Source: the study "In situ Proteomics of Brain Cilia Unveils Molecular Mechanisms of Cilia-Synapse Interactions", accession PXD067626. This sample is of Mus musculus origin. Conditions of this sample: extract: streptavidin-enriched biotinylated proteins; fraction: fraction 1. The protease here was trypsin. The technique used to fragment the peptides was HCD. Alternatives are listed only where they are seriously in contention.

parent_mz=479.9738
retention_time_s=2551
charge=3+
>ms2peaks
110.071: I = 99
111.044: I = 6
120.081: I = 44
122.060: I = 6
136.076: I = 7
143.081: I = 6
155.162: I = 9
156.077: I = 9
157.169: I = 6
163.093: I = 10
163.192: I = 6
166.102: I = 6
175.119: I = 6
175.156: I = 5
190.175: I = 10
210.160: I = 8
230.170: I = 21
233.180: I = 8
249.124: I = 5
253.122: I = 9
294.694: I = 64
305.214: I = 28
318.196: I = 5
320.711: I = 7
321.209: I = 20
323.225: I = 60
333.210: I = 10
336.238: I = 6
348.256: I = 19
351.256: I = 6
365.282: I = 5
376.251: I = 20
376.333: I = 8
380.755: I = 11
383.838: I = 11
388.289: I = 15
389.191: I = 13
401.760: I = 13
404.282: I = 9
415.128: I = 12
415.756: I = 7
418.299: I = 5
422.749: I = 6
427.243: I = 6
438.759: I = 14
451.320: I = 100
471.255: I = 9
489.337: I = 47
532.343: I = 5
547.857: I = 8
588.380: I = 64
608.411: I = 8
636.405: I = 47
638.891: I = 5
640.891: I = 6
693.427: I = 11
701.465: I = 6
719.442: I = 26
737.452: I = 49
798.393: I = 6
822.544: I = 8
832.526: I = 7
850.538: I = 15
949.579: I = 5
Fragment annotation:
110.071 immonium H
120.081 immonium F
249.124 FT internal
294.694 y2++
305.214 intact tag
348.256 a1
376.251 b1
401.760 y4++
451.320 y1
489.337 b2
588.380 y2
608.411 a3
636.405 b3
701.465 y3
719.442 b4-H2O
737.452 b4
822.544 a5
832.526 b5-H2O
850.538 b5
949.579 y5
Suggested sequence: [TMTpro]-ALFTIHK[TMTpro]
Estimated probability: 99%
Mods: a TMTpro tag on the N-terminus and a TMTpro tag on K7
Molecular formula: C56[13C]14H114N12[15N]4O15
Calculated mass: 1436.9001 Da
Precursor mass error: -0.3 ppm
Explained intensity: 61%
Order taken from the database: none